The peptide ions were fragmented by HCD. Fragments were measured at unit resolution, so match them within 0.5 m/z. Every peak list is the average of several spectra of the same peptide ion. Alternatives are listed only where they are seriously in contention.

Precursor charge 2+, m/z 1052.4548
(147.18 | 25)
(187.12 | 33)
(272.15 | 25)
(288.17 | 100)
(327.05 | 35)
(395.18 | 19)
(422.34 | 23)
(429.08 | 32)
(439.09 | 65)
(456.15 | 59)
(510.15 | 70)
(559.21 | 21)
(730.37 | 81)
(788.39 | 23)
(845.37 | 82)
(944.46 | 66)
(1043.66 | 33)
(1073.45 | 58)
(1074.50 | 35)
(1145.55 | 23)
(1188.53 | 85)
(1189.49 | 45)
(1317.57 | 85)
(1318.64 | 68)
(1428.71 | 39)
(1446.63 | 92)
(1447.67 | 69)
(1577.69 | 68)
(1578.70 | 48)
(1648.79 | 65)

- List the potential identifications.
  DNPEAMEEDEVDEIAEIR (0.99)

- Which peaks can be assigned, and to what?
  - 288.17: y2
- 730.37: y6
- 845.37: y7
- 944.46: y8
- 1073.45: y9
- 1188.53: y10
- 1317.57: y11
- 1446.63: y12
- 1577.69: y13
- 1648.79: y14
- 327.05: b3
- 456.15: b4
- 439.09: b4-NH3
- 510.15: b5-NH3
- 1043.66: prec-H2O++
- 1074.50: y9 isotope
- 1189.49: y10 isotope
- 1318.64: y11 isotope
- 1447.67: y12 isotope
- 1578.70: y13 isotope

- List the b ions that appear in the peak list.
  b3 and b4.

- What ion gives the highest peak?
  The ion y2 accounts for m/z 288.17: the last 2 residues (IR), charge 1+.

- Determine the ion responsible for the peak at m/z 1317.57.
  What appears at m/z 1317.57 is y11, namely the last 11 residues (EDEVDEIAEIR), charge 1+.

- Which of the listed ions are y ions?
  y2, y6, y7, y8, y9, y10, y11, y12, y13 and y14.